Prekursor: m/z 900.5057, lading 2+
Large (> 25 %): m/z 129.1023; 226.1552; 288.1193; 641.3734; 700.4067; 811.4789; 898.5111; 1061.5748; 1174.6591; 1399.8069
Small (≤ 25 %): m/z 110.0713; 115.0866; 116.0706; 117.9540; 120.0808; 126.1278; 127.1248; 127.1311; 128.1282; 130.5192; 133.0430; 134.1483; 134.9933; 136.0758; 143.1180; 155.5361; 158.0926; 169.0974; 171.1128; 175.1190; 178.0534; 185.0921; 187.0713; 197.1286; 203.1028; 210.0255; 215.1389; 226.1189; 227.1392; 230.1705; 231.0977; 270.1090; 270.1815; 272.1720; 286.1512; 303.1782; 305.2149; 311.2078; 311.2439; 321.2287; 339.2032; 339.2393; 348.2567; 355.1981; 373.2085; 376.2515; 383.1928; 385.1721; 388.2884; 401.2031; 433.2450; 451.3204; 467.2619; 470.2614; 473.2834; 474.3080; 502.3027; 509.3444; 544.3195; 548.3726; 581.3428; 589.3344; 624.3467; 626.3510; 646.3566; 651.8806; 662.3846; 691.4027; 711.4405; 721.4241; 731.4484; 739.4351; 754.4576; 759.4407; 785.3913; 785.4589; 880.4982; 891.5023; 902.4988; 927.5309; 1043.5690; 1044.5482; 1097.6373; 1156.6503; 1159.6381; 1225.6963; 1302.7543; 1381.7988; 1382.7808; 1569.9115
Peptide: TEGLPKLYSGLPAGIQR
Conf.: 99%
Mods: none
Theoretical neutral mass: 1798.9941 Da
Mass error: +1.5 ppm
Share of listed intensity explained: 77%
Bonds covered: 14 of 16
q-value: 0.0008
Protein's organism: Mus musculus
Order not fixed by the main ion series: T1-E2, G14-I15
Fragment ions: y13 1399.8069 | y10 1061.5748 | y11 1174.6591 | y9 898.5111 | b3 288.1193 | internal-PK 226.1552 | y6 641.3734 | y13++ 700.4067 | y8 811.4789 | b2 231.0977 | y12 1302.7543 | internal-LPK 339.2393 | y1 175.1190 | a4 373.2085 | b7 739.4351 | y6-NH3 624.3467 | a2 203.1028 | y12++ 651.8806 | y7 754.4576 | b7-H2O 721.4241 | internal-PKLY 502.3027 | y13-NH3 1382.7808 | immonium Y 136.0758 | y15 1569.9115 | a7 711.4405 | b4 401.2031 | internal-GL-CO 143.1180 | internal-PKLYSG 646.3566 | internal-PKLYS 589.3344 | y4 473.2834 | b3-H2O 270.1090 | y2-NH3 286.1512 | b8 902.4988 | y2 303.1782 | y15++ 785.4589 | y13-H2O 1381.7988 | internal-PAG 226.1189 | y5 544.3195 | b11 1159.6381 | y13-H2O++ 691.4027 | internal-SGLP 355.1981 | b6 626.3510 | internal-PAGIQ 467.2619 | internal-GLPA 339.2032 | internal-GL 171.1128 | y10-NH3 1044.5482 | y10-H2O 1043.5690 | y1-NH3 158.0926 | precursor-H2O++ 891.5023 | y11-H2O 1156.6503 | internal-EG 187.0713 | internal-PA 169.0974 | b4-H2O 383.1928 | y9-H2O 880.4982

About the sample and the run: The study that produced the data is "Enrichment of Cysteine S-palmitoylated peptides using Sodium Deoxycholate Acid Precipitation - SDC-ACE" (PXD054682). Organisms in this study: Acyrthosiphon pisum and Mus musculus. Conditions of this sample: material: tissue membrane protein fraction (pooled TMT mix of six tissues); tmt channels: kidney, heart, brain, liver, brown adipose tissue, white adipose tissue (2 replicates each), tissue mixture; extract: SDC-ACE enriched de-palmitoylated peptides; method: TMTpro labelling, high pH RP fractionation, Orbitrap Exploris 480, HCD; fraction: high pH fraction 02. The protease here was trypsin. Fragmentation type: HCD.